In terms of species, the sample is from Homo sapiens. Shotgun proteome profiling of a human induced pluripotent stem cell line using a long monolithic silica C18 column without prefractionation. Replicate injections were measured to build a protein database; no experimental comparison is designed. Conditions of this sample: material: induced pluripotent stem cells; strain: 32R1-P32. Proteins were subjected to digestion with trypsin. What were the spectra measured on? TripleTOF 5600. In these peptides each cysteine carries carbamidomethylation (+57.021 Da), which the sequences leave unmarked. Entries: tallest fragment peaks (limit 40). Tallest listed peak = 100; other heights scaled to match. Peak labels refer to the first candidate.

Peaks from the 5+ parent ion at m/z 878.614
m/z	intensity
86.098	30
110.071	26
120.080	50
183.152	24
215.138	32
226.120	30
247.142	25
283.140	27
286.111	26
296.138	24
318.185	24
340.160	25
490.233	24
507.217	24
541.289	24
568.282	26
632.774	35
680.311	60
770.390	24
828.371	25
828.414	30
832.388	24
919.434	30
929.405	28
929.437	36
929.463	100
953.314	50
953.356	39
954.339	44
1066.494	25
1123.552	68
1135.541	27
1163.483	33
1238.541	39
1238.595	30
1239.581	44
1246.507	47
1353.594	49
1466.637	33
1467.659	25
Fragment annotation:
  828.41 y6
  929.44 y7 +T
  1066.49 y8 +H
  1238.54 y10 +DG
  1353.59 y11 +D
  1466.64 y12 +L
  1135.54 y20^2
  832.39 y22^3 +PQ
  1163.48 b10
  632.77 b11^2 +T
  919.43 y15-18^2
  1239.58 y22-17^2
  1246.51 b11-18
  680.31 b12-18^2
  215.14 int. IT
  226.12 int. PQ
  283.14 int. PQG
  296.14 int. GHT
  318.19 int. FVA
  86.10 imm(L/I)
  110.07 imm(H)
  120.08 imm(F)
Possible sequences:
1. SSECMKDDPITLFVALSPQGTAQGELFLDDGHTFNYQTR (prob. 90%)
Bonds covered: 10 of 38; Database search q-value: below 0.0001; Source protein: Neutral alpha-glucosidase AB (GANAB, Q14697); Residues: 819-857; Organism: Homo sapiens